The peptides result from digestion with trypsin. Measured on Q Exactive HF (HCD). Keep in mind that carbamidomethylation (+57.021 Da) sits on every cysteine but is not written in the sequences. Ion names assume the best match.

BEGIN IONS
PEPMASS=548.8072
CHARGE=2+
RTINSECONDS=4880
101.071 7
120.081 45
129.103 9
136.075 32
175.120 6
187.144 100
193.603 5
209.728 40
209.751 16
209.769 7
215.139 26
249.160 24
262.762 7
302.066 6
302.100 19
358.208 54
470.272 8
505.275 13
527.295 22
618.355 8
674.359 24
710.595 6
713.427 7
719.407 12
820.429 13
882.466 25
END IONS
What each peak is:
187.144	a2
358.208	y3
120.081	imm(F)
136.075	imm(Y)
215.139	b2
882.466	y7
505.275	y4
719.407	y6
129.103	y1-H2O
618.355	y5
Assignment: TLYTLFPNK
Confidence in the match: near certain
Not ruled out: none close
PTMs: none
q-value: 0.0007
Source protein: TetR family transcriptional regulator (BSQ49_00545, A0A3S6QLQ9)
Residues: 37-45
Taxon: Liquorilactobacillus hordei